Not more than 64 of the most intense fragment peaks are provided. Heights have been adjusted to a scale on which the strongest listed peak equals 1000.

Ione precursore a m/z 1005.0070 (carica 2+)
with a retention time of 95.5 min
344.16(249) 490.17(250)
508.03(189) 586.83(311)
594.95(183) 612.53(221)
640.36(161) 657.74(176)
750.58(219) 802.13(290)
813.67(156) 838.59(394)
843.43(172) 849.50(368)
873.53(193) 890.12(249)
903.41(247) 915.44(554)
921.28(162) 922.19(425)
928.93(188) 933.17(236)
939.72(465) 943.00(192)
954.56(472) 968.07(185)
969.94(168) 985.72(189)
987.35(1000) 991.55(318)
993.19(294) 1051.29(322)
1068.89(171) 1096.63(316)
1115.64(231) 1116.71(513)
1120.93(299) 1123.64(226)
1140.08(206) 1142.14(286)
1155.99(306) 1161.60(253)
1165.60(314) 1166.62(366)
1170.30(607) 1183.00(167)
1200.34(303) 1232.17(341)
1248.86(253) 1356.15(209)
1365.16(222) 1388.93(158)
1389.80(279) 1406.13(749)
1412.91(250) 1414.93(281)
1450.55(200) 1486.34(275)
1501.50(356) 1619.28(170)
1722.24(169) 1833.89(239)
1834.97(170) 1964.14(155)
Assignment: no confident match

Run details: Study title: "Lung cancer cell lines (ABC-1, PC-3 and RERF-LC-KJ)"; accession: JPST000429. Taxonomy: Homo sapiens. The sample: strain: ABC-1; material: cells; health: lung adenocarcinoma. Peptides were produced with trypsin as the protease. Instrument and fragmentation method: LTQ Orbitrap, CID. Expect fragment mass errors of up to 0.5 m/z.